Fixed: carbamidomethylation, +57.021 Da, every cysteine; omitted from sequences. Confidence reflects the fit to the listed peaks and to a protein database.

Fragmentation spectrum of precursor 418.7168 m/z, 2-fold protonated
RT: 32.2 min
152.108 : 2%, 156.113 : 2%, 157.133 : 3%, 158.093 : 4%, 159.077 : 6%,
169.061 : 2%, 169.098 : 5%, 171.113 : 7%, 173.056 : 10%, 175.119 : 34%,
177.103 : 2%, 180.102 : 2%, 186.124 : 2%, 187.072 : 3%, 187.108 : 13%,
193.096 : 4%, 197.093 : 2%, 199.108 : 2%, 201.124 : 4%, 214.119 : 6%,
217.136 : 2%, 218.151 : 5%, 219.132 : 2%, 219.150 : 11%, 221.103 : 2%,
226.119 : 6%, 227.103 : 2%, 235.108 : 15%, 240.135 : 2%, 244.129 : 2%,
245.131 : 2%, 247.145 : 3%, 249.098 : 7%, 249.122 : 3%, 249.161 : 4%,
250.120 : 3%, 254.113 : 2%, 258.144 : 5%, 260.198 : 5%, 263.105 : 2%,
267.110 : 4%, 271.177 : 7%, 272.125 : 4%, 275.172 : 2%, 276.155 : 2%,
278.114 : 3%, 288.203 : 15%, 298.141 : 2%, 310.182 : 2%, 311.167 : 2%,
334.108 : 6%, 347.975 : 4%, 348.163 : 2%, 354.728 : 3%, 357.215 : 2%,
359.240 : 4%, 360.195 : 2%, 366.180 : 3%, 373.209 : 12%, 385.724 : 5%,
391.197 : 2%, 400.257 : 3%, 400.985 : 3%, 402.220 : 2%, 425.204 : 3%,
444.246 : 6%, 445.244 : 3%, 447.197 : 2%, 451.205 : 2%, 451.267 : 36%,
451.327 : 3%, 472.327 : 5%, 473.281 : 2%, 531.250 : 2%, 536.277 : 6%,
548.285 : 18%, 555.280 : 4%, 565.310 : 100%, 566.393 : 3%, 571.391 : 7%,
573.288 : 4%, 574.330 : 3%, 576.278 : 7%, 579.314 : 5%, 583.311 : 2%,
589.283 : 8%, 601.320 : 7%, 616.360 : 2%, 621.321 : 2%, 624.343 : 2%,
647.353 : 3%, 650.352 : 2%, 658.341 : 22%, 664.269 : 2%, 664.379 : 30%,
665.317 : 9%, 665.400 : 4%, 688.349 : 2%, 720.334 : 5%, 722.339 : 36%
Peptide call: GDVNYIR
Probability correct: 99%
PTMs: none
Elemental formula: C36H57N11O12
Theoretical neutral mass: 835.4188 Da
Precursor mass error: +0.3 ppm
Protein match: Gamma carbonic anhydrase family protein (aq_1660, O67576)
Residues: 46-52
Assignments: 158.093 = y1-NH3, 173.056 = b2, 175.119 = y1, 186.124 = int. VN-CO, 214.119 = int. VN, 244.129 = a3, 250.120 = int. NY-CO, 254.113 = b3-H2O, 271.177 = y2-NH3, 272.125 = b3, 278.114 = int. NY, 288.203 = y2, 391.197 = int. NYI, 451.267 = y3, 548.285 = y4-NH3, 565.310 = y4, 647.353 = y5-NH3, 664.379 = y5

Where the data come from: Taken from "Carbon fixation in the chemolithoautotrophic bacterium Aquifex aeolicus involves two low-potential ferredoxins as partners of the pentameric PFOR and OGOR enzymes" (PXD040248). The biological material was derived from Aquifex aeolicus. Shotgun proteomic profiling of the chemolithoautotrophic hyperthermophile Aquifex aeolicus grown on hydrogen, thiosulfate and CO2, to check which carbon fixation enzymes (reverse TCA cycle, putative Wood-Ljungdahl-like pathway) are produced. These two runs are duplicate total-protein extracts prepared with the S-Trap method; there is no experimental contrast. Sample details: strain: VF5; material: cells; medium: SME mineral medium with thiosulfate under H2/CO2; time: late exponential phase; extract: total protein extract (5% SDS), S-Trap digestion. Proteins were subjected to digestion with trypsin. MS2 spectra: HCD, acquired on Q Exactive.